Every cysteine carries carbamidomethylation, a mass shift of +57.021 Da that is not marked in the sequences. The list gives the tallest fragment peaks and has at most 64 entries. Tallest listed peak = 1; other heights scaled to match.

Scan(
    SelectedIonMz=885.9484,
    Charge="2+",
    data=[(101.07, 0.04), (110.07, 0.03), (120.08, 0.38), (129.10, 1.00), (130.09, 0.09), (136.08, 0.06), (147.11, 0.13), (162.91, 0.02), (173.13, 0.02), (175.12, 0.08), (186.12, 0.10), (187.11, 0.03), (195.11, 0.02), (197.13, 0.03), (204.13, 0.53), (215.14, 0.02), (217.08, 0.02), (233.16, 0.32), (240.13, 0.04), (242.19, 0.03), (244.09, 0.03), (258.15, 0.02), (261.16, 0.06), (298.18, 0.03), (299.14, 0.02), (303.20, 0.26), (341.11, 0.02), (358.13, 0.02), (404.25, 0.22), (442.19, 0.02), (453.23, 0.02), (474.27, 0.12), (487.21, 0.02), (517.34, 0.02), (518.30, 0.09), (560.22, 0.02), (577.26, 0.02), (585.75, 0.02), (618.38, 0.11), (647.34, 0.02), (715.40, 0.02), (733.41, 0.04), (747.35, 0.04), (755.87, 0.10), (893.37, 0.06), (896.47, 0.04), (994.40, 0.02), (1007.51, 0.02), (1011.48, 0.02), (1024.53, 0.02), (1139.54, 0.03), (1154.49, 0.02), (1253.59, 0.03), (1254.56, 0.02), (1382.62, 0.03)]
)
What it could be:
#1 FLKENDQYDTLTVGK, probability 0.99
Modifications: none | Molecular formula: C79H123N19O27 | Share of listed intensity explained: 88% | Organism: Neurospora crassa | Precursor neutral mass: 1769.882 Da | Order not fixed by the main ion series: F1-L2
Peaks accounted for:
m/z 101.07: imm Q
m/z 120.08: imm F
m/z 129.10: y1-H2O
m/z 130.09: y1-NH3
m/z 136.08: imm Y
m/z 147.11: y1
m/z 186.12: y2-H2O
m/z 187.11: y2-NH3
m/z 197.13: internal-TL-H2O
m/z 204.13: y2
m/z 215.14: internal-TL
m/z 217.08: internal-DT
m/z 233.16: a2
m/z 240.13: internal-KE-H2O
m/z 242.19: internal-LK
m/z 244.09: internal-EN
m/z 258.15: internal-KE
m/z 261.16: b2
m/z 303.20: y3
m/z 358.13: internal-NDQ
m/z 404.25: y4
m/z 487.21: internal-KEND
m/z 517.34: y5
m/z 518.30: b4
m/z 577.26: b9++
m/z 618.38: y6
m/z 715.40: y7-H2O
m/z 733.41: y7
m/z 747.35: b6
m/z 755.87: y13++
m/z 896.47: y8
m/z 1007.51: y9-NH3
m/z 1024.53: y9
m/z 1139.54: y10
m/z 1253.59: y11
m/z 1254.56: b10
m/z 1382.62: y12

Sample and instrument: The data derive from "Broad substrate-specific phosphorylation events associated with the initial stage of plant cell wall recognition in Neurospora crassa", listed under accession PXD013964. Species of origin: Neurospora crassa. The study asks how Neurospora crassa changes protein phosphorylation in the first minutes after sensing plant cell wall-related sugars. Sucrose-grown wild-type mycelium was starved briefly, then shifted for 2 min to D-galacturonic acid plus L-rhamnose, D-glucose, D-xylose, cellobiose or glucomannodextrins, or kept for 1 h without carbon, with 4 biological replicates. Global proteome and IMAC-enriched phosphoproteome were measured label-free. The sample: strain: FGSC 2489; genotype: wild type; medium: Vogel's salts, pre-grown on 2% sucrose; treatment: D-galacturonic acid + L-rhamnose; dose: 1 mM each; time: 2 minute. Digestion enzyme: trypsin. What were the spectra measured on? Q Exactive.